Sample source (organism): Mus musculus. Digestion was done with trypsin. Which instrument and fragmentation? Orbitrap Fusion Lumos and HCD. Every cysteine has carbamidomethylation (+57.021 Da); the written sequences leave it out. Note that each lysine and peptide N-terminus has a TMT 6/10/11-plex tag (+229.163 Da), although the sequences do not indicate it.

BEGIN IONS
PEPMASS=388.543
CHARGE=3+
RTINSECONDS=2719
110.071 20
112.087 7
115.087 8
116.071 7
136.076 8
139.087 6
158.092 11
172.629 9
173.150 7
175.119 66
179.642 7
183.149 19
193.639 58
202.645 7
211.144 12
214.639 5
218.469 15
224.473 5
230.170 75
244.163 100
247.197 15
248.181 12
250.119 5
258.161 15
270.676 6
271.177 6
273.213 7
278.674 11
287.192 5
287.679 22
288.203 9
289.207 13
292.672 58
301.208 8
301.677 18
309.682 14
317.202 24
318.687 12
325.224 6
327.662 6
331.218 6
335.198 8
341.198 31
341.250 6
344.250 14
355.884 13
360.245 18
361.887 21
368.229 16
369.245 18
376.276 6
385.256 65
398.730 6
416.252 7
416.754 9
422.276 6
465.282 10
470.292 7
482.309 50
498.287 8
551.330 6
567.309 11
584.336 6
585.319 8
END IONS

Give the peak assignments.
175.119,y1 +R
288.203,y2 +I
385.256,y3 +P
482.309,y4 +P
193.639,b1^2 +R
258.161,b2^2 +E
158.092,y1-17
271.177,y2-17
368.229,y3-17
465.282,y4-17
551.330,y5-98
498.287,b2-17
584.336,b3-98
292.672,b3-98^2
341.198,b4-98^2
355.884,precursor-98^3
112.087,immonium R-17
230.170,whole tag

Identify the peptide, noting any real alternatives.
1) RES(+79.97)PPIR (prob. 0.99)